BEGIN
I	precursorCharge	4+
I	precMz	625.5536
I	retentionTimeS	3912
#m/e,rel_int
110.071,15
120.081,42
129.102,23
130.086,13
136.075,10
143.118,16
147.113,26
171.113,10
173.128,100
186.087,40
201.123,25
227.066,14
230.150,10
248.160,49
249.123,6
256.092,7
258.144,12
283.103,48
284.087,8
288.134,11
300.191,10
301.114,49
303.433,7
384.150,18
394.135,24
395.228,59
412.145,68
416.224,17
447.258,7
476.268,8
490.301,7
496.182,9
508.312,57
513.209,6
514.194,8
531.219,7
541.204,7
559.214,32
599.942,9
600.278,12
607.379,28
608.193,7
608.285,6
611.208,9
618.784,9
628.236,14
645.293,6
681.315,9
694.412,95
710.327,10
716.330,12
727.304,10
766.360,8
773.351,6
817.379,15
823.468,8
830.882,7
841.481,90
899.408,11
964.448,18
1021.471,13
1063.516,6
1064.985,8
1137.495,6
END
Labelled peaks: 416.224 = y4, 645.293 = y6 +ND, 716.330 = y7 +A, 817.379 = y8 +T, 964.448 = y9 +F, 1063.516 = y10 +V, 766.360 = y14++, 830.882 = y15++ +E, 899.408 = y16++ +H, 599.942 = y16+++, 1021.471 = y18++ +PF, 681.315 = y18+++, 1064.985 = y19++ +S, 710.327 = y19+++, 201.123 = b2 +SL, 258.144 = b3 +G, 173.128 = a2, 230.150 = a3, 301.114 = AND internal, 447.258 = VVFT internal, 110.071 = immonium H, 120.081 = immonium F, 600.278 = y16+++ iso1
Rank 1: SLGISPFHEFAEVVFTANDSGPR, carrying a sodium ion in place of a proton (+21.982 Da) at an undetermined site (0.90)
From protein: Transthyretin (TTR, O46375) | Observed mass: 2498.185 Da

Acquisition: Species in the dataset: Homo sapiens and Mycobacterium tuberculosis H37Rv. Sample conditions: material: exhaled breath condensate; extract: total protein, trypsin digest. Digested with trypsin. Spectra from Q Exactive HF-X.